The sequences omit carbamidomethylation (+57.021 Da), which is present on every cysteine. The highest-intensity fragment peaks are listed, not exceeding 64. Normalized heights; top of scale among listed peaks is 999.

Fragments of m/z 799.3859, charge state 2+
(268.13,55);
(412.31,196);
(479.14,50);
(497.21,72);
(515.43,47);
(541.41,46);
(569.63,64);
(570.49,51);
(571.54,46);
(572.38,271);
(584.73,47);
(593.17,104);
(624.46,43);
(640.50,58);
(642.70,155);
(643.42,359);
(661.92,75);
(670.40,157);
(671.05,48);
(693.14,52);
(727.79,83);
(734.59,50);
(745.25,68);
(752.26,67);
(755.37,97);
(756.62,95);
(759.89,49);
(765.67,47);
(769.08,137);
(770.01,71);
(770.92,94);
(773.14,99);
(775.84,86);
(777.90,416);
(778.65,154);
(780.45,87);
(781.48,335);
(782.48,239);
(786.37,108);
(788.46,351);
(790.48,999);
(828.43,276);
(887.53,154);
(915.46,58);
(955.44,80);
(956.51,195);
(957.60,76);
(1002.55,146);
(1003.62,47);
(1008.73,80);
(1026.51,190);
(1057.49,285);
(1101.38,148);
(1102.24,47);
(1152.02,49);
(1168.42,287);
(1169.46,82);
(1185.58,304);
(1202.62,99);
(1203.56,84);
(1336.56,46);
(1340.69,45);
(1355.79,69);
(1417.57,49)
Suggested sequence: VDVVGATQGQAGSCSR[+6.0201]
Probability correct: 99%
Elemental formula: C56[13C]6H106N22O25S; Calculated mass: 1596.7621 Da; Precursor mass error: -3.1 ppm; Explained intensity: 42%; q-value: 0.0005; From protein: Eukaryotic translation initiation factor 4B (Eif4b, Q8BGD9)
Assigned peaks:
ion	m/z
y2	268.13
y4-H2O	497.21
y4	515.43
b6	541.41
y5	572.38
b7-H2O	624.46
b7 or y13++	642.70
y6	643.42
precursor-H2O++	790.48
y8	828.43
b10	955.44
y9	956.51
y9 iso1	957.60
b11-H2O	1008.73
b11	1026.51
y10	1057.49
y12	1185.58
b15	1417.57

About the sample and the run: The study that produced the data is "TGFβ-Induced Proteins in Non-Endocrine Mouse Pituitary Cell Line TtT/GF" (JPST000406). Biological source: Mus musculus. The sample: strain: TtT/GF; material: cultured cells; silac mix: vehicle (light) and TGFβ (heavy); fraction: fraction 7. Protein digestion was performed with trypsin. The measurements were made on LTQ Orbitrap. Fragment masses are of low resolution, good to about 0.5 m/z.